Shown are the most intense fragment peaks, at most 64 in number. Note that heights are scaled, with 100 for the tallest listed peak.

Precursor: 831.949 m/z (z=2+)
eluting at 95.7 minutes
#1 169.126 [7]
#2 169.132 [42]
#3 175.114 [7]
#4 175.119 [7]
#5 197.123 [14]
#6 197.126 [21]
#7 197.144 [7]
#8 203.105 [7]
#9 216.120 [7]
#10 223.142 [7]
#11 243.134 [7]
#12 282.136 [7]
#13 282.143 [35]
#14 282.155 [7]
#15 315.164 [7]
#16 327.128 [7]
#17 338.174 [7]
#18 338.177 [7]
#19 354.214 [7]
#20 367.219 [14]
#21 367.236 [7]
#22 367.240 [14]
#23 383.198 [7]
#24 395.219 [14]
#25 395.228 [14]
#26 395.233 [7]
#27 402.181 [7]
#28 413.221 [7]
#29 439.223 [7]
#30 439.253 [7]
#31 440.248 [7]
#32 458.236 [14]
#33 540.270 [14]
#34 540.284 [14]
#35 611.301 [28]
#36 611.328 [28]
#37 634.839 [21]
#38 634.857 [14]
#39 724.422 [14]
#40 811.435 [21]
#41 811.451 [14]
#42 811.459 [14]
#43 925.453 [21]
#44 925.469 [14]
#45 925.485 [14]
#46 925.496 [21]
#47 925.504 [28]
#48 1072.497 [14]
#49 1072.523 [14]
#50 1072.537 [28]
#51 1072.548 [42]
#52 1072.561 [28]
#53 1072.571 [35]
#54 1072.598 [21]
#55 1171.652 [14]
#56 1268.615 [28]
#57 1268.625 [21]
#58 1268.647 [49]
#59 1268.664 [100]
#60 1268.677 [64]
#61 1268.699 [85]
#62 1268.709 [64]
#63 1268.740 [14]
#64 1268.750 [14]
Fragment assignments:
175.119 → y1
338.177 → y2
439.223 → y3
540.284 → y4
811.435 → y7
925.469 → y8
1072.537 → y9
1268.664 → y11
634.839 → y11++
282.143 → b3
395.228 → b4
315.164 → int NSL
458.236 → int PVFN
Putative IDs:
- [-17.0265]-QVALPVFNSLATTYR (prob. 99%)
PTMs: cyclisation to pyroglutamate on the N-terminus | Theoretical neutral mass: 1661.8777 Da | From protein: Cytochrome b-c1 complex subunit 7 (CHLRE_06g262700v5, A8HX89) | Protein positions: 7-21 | Taxon: Chlamydomonas reinhardtii | Neutral mass: 1661.883 Da

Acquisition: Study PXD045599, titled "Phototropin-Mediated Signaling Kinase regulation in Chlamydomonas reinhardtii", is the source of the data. The sample material stems from Chlamydomonas reinhardtii. The peptides result from digestion with trypsin. Spectra from TripleTOF 5600.